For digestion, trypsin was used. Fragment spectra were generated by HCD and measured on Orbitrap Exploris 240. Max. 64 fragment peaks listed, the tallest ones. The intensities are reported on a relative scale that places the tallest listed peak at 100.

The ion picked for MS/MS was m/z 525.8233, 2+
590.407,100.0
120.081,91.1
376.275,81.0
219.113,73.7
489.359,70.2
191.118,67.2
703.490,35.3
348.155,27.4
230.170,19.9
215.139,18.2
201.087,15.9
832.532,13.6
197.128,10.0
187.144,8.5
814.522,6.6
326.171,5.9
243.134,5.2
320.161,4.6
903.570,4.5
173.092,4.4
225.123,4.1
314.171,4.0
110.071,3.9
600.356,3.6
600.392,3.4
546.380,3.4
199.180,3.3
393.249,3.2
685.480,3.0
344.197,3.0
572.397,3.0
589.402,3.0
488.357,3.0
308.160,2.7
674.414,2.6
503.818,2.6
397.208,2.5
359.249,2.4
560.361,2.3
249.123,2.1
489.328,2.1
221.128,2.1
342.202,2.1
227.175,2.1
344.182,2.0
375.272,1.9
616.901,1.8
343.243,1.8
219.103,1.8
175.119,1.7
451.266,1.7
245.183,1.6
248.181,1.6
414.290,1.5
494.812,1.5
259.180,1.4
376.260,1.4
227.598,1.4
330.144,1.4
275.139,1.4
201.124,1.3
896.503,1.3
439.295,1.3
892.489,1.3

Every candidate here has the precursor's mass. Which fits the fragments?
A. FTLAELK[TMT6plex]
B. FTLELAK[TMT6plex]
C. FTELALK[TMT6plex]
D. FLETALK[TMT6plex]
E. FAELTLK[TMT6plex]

The peptide is FAELTLK[TMT6plex] (E).

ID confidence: 0.99
Marked peaks:
120.081 imm(F)
173.092 internal AE-CO
187.144 internal LT-CO
191.118 a2
197.128 internal LT-H2O
201.087 internal AE
215.139 internal LT
219.113 b2
225.123 internal EL-H2O
230.170 intact tag
243.134 internal EL
314.171 internal AEL
320.161 a3
326.171 internal ELT-H2O
330.144 b3-H2O
343.243 y4-H2O++
344.182 internal ELT
348.155 b3
359.249 y1-NH3
376.275 y1
489.359 y2
572.397 y3-H2O
590.407 y3
685.480 y4-H2O
703.490 y4
814.522 y5-H2O
832.532 y5
903.570 y6